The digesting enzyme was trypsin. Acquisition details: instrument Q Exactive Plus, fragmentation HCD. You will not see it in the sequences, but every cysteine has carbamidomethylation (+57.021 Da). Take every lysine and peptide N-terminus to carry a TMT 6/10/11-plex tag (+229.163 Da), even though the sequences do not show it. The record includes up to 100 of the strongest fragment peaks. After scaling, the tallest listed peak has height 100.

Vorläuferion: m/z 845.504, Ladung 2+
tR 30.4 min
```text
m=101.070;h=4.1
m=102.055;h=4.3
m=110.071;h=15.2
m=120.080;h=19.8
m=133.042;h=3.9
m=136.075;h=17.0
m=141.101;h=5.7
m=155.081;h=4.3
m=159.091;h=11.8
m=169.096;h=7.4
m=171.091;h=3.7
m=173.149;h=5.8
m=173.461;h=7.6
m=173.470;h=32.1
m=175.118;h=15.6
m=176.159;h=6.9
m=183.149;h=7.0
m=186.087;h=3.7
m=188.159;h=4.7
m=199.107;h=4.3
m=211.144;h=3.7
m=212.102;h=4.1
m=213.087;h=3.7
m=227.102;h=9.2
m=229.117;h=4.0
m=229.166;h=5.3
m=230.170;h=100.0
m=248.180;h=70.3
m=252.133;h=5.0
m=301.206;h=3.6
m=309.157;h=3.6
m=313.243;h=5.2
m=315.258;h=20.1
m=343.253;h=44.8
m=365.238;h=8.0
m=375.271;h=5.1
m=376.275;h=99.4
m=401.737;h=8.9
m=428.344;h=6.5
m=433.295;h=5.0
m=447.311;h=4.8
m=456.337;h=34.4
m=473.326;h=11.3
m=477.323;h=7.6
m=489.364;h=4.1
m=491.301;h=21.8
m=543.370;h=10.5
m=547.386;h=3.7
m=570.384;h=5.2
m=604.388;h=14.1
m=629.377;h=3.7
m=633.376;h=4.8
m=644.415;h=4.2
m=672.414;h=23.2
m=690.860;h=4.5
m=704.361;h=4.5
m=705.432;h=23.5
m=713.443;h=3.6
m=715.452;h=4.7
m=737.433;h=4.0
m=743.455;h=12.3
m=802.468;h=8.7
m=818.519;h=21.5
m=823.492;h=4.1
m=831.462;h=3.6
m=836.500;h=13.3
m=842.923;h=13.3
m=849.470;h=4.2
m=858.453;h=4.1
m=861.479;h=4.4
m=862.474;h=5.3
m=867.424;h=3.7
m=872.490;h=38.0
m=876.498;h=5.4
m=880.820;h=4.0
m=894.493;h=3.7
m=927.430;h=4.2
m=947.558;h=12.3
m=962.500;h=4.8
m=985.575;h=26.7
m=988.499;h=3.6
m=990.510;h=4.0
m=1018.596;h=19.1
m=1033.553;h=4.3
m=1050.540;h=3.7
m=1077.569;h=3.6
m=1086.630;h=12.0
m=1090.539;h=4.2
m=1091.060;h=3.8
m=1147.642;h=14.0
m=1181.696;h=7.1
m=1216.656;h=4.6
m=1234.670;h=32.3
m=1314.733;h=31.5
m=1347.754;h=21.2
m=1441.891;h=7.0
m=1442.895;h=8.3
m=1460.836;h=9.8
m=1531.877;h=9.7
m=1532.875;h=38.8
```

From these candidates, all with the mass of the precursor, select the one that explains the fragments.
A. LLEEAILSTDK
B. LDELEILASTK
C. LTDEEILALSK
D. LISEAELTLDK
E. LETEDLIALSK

Which one? D, LISEAELTLDK.

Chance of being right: 0.99
Peaks accounted for: 376.275 (y1); 491.301 (y2); 604.388 (y3); 705.432 (y4); 818.519 (y5); 947.558 (y6); 1018.596 (y7); 1147.642 (y8); 1234.670 (y9); 1347.754 (y10); 343.253 (b1); 456.337 (b2); 543.370 (b3); 672.414 (b4); 743.455 (b5); 872.490 (b6); 985.575 (b7); 1086.630 (b8); 1314.733 (b10); 1216.656 (y9-H2O); 1181.696 (b9-H2O); 315.258 (a1); 428.344 (a2); 644.415 (a4); 715.452 (a5); 836.500 (p-H2O^2); 229.117 (internal LD); 102.055 (E immonium); 230.170 (tag ion)